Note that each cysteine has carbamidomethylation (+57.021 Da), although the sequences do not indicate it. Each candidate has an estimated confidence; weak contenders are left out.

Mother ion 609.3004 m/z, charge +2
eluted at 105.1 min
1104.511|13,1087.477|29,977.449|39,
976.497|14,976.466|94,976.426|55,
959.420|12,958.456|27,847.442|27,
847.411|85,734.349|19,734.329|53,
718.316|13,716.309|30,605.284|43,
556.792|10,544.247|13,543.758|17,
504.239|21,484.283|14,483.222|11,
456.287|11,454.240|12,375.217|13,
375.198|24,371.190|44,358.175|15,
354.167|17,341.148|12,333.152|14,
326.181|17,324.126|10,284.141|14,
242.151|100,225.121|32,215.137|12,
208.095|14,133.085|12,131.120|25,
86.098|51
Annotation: y3 375.198, y4 504.239, y5 605.284, y6 734.329, y7 847.411, y8 976.466, y9 1104.511, b2 242.151, b3 371.190, b4 484.283, y3-NH3 358.175, y6-H2O 716.309, y8-H2O 958.456, y8-NH3 959.420, y9-NH3 1087.477, y9-H2O++ 543.758, y9-NH3++ 544.247, b2-NH3 225.121, b3-NH3 354.167, imm L/I 86.098
Peptide candidates:
* IQEIETENNK	99%
Modified residues: none
Molecular formula: C50H84N14O21
Calculated mass: 1216.5935 Da
Error: -6.0 ppm
Share of listed intensity explained: 68%
Bonds covered: 7 of 9
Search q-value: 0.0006
Stretches of unproven order: N8-K10

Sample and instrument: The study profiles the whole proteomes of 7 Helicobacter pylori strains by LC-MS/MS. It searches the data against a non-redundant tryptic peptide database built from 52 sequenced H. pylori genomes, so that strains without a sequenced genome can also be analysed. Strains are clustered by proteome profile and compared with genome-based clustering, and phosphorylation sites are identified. Experimental condition: organism: Helicobacter pylori. Proteins were cut into peptides with trypsin.